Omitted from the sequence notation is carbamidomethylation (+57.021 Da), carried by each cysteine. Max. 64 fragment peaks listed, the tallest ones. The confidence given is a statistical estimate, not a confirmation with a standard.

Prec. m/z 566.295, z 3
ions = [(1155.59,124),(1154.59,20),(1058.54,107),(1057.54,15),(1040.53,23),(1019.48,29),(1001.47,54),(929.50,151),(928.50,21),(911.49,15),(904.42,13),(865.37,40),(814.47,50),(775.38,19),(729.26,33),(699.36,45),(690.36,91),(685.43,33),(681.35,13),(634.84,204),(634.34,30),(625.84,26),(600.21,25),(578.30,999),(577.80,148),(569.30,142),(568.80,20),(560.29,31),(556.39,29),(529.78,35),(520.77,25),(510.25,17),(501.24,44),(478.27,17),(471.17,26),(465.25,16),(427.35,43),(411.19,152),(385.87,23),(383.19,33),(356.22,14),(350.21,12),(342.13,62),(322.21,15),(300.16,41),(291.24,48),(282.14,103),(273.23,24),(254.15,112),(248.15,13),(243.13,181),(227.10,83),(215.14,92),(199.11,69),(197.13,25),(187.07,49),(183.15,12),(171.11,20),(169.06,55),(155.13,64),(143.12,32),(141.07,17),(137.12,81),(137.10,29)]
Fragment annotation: 155.13 y1 +K[Label:13C(6)15N(2)] | 291.24 y2 +K[Label:13C(6)15N(2)] | 427.35 y3 +K[Label:13C(6)15N(2)] | 556.39 y4 +E | 685.43 y5 +E | 814.47 y6 +E | 929.50 y7 +D | 465.25 y7++ | 1058.54 y8 +E | 529.78 y8++ | 1155.59 y9 +P | 578.30 y9++ | 634.84 y10++ +L | 699.36 y11++ +E | 187.07 b2 +EG | 300.16 b3 +L | 137.12 y1-H2O | 273.23 y2-H2O | 911.49 y7-H2O | 1040.53 y8-H2O | 520.77 y8-H2O++ | 569.30 y9-H2O++ | 625.84 y10-H2O++ | 690.36 y11-H2O++ | 169.06 b2-H2O | 282.14 b3-H2O | 411.19 b4-H2O | 560.29 p-H2O+++ | 143.12 GL-CO internal | 171.11 GL internal | 199.11 PE-CO internal | 215.14 LE-CO internal | 227.10 PE internal | 243.13 LE internal | 342.13 PED internal | 356.22 LEL internal | 471.17 PEDE internal | 600.21 PEDEE internal | 729.26 PEDEEE internal
Candidates: {"EGLELPEDEEEK[Label:13C(6)15N(2)]K[Label:13C(6)15N(2)]K[Label:13C(6)15N(2)]": "confident, 99%"}
Modified residues: a heavy SILAC label on K12, a heavy SILAC label on K13 and a heavy SILAC label on K14
Elemental formula: C53[13C]18H117N11[15N]6O29
Monoisotopic mass: 1695.8629 Da
Bond coverage: 12 of 13
Order taken from the database: E1-G2

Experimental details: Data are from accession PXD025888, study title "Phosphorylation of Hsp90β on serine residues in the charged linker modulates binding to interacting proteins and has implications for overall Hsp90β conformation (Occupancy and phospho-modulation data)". The material is from Homo sapiens. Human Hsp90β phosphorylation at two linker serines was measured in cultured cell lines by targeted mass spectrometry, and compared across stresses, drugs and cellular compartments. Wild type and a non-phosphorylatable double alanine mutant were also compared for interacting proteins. Which instrument? Orbitrap Fusion.